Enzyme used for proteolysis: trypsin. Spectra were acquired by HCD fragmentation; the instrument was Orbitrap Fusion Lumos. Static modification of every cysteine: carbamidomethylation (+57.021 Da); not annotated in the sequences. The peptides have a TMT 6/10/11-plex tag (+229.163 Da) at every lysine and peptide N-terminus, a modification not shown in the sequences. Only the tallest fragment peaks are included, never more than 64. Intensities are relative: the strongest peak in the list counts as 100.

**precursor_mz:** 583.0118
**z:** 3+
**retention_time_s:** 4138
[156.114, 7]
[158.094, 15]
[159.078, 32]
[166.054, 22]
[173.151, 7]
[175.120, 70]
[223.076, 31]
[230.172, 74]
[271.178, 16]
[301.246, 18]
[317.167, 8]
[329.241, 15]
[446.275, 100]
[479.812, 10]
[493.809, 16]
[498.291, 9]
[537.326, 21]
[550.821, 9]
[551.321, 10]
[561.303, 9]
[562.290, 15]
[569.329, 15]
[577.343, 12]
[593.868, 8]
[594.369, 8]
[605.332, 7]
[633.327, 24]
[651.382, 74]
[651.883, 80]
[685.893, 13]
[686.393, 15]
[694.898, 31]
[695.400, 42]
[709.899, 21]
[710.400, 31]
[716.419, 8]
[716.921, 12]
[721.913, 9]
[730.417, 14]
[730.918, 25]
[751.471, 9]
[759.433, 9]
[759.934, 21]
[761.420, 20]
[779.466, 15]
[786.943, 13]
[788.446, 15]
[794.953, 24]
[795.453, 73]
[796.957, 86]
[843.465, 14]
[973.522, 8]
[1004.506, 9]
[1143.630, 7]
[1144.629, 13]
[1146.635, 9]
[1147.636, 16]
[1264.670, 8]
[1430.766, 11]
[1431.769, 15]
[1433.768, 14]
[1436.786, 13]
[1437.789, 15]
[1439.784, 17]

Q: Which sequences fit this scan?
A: VGKNESLDSALR 99%

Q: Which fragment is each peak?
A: 158.094 y1-NH3 | 175.120 y1 | 230.172 cleaved tag | 271.178 y2-NH3 | 301.246 a1 | 329.241 b1 | 446.275 y4 | 493.809 b5²⁺ | 537.326 b6²⁺ | 561.303 y5 | 577.343 p-NH3³⁺ | 593.868 b7²⁺ | 594.369 b7²⁺ 13C | 651.382 b8²⁺ | 651.883 b8²⁺ 13C | 685.893 b9-H2O²⁺ | 686.393 b9-H2O²⁺ 13C | 694.898 b9²⁺ | 695.400 b9²⁺ 13C | 709.899 y11²⁺ | 710.400 y11²⁺ 13C | 730.417 b10²⁺ | 761.420 y7 | 1004.506 y9